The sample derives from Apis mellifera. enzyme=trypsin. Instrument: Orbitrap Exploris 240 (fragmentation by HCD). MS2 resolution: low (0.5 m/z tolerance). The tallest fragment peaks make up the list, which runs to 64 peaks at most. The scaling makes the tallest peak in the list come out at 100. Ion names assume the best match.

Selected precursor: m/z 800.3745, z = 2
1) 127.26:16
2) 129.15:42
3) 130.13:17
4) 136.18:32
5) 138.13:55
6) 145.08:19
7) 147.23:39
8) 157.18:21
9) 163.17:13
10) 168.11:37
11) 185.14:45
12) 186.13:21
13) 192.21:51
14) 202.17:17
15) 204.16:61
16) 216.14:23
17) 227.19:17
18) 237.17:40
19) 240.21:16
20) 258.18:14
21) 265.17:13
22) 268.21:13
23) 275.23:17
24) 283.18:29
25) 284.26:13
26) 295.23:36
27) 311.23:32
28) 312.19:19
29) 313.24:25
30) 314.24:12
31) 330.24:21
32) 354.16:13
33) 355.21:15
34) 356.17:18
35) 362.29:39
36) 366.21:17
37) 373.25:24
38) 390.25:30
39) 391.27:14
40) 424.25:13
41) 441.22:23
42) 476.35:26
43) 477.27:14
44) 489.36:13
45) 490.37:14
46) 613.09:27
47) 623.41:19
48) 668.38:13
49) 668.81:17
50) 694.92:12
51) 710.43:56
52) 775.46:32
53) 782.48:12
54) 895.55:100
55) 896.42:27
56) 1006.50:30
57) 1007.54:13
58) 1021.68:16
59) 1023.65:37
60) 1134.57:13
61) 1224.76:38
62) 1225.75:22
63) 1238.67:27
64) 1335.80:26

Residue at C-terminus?
Lysine, written K.

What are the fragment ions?
y1 +K (147.23), y3 +GA (275.23), y5 +NS (476.35), y6 +F (623.41), y7 +S (710.43), y9 +GQ (895.55), y10 +Q (1023.65), y13 +PSQ (1335.80), y13++ (668.38), b2 +YT (265.17), y1-H2O (129.15), y3-NH3 (258.18), a2 (237.17), y4 or b3 (362.29), y12 or b11 (1238.67), y9 iso1 (896.42)

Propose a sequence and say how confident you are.
YTPSQQGQSFNSGAK (prob. 0.98)